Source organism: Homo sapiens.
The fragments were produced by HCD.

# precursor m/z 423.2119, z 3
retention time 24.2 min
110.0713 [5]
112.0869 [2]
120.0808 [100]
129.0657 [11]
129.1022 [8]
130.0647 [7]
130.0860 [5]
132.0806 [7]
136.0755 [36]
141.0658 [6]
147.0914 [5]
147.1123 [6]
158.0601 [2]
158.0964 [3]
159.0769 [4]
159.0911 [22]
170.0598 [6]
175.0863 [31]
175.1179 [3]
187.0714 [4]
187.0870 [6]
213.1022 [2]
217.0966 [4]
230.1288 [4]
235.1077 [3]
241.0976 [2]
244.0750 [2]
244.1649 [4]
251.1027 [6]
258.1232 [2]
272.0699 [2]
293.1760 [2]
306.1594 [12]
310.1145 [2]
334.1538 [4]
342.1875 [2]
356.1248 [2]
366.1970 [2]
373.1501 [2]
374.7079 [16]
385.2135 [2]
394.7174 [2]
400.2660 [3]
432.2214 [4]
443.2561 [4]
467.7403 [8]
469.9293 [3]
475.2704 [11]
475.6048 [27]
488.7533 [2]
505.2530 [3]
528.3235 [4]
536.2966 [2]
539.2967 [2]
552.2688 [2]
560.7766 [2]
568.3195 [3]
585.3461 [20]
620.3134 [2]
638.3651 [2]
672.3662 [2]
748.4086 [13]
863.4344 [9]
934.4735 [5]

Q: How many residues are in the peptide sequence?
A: Residue count: 10.

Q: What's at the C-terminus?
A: K (lysine).

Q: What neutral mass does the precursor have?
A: The calculation (m/z − 1.00728) × 3 returns 1266.614 Da.

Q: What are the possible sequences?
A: {"FWADYGQRPK": 0.99}

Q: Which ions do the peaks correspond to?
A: 147.1123 y1 | 244.1649 y2 | 400.2660 y3 | 528.3235 y4 | 585.3461 y5 | 293.1760 y5(2+) | 748.4086 y6 | 374.7079 y6(2+) | 863.4344 y7 | 432.2214 y7(2+) | 934.4735 y8 | 467.7403 y8(2+) | 560.7766 y9(2+) | 334.1538 b2 | 129.1022 y1-H2O | 130.0860 y1-NH3 | 568.3195 y5-NH3 | 366.1970 y6-NH3(2+) | 552.2688 y9-NH3(2+) | 306.1594 a2 | 159.0769 AD-CO internal | 187.0714 AD internal | 230.1288 WA-CO internal | 258.1232 WA internal | 342.1875 GQR internal | 373.1501 WAD internal | 505.2530 YGQR internal | 112.0869 immonium R-NH3 | 120.0808 immonium F | 136.0755 immonium Y | 159.0911 immonium W

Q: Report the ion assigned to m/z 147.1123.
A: m/z 147.1123 corresponds to y1, i.e. the last residue (K), charge 1+.

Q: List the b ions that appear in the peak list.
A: b2.